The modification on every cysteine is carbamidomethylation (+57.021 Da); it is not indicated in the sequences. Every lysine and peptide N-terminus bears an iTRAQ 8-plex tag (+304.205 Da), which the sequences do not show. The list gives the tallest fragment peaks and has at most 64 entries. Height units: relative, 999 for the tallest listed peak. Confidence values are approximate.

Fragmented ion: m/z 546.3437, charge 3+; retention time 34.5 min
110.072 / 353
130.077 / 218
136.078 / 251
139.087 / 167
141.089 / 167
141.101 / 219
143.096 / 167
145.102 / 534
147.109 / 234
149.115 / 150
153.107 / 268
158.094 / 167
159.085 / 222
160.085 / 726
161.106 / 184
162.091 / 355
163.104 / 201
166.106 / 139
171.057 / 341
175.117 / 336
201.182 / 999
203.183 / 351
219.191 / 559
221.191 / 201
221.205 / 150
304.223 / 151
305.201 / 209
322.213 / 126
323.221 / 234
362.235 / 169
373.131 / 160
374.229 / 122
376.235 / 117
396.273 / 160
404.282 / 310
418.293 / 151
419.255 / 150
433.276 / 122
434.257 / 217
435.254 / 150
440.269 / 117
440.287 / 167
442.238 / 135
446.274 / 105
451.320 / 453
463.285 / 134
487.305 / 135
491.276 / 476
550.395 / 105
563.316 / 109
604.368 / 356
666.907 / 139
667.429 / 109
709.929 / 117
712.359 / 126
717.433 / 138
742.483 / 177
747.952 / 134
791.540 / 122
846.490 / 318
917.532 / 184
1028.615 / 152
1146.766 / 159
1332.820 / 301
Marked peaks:
ion	m/z
y1-NH3	158.09
y1	175.12
b1	362.24
y4 2+	396.27
a2	463.29
b2	491.28
b3	604.37
b4	717.43
y4	791.54
b5	846.49
b6	917.53
y7	1146.77
Hits:
* GELLEAIKR 99%
Monoisotopic mass: 1636.0133 Da
Error: -2.5 ppm
Source protein: Superoxide dismutase [Mn], mitochondrial (Sod2, P09671)
Protein's organism: Mus musculus
Neutral mass: 1636.009 Da

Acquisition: Species of origin: Mus musculus. Experimental condition: material: cultured fibroblast cells; time: 24 h treatment; medium: DMEM with 10% fetal bovine serum; mixed in run: normal NIH-3T3 and Ras-transformed NIH-3T3 cells treated with vehicle (DMSO), geldanamycin, PU-H71 or pochoxime A. Proteolysis: trypsin. The mass spectrometer was TripleTOF 5600.